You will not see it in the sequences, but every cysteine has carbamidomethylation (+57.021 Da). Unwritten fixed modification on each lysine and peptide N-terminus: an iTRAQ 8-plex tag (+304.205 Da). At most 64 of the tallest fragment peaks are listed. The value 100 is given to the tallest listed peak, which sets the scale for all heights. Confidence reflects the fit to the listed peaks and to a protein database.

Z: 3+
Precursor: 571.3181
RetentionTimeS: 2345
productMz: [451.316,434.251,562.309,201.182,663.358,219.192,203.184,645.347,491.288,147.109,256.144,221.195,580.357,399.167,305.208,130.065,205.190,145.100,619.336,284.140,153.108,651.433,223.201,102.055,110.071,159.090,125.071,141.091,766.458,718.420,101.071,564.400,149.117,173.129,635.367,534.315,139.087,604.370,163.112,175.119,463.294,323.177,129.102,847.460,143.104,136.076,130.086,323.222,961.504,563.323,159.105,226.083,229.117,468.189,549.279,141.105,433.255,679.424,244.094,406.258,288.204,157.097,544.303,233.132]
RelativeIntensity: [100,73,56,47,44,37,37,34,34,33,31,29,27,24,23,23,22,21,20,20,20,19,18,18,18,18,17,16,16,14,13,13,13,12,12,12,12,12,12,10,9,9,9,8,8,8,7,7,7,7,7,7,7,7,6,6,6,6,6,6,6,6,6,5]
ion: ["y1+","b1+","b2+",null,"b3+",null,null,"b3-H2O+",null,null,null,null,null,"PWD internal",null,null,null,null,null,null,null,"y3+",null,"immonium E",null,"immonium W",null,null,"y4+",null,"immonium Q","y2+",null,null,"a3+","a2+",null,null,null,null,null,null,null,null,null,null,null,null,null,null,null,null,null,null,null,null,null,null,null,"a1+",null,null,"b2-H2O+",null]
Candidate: EQTPWDSIK 99%
Mass error: -4.5 ppm | Share of listed intensity explained: 39% | Bond coverage: 7 of 8 | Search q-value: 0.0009 | Source protein: Endoplasmic reticulum metallopeptidase 1 (ERMP1, A0A8C2Y0L2) | Observed mass: 1710.932 Da
Probable co-eluting peptide: WLNENAVEK (3+), giving 580.357 = y2+, 604.370 = b2+, 679.424 = y3+, 718.420 = b3+, 847.460 = b4+, 961.504 = b5+

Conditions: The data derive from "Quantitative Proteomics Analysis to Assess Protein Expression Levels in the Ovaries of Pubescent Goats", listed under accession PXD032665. Organism(s): Capra hircus. Proteolysis was carried out with trypsin. The experiment used Q Exactive HF as its mass spectrometer.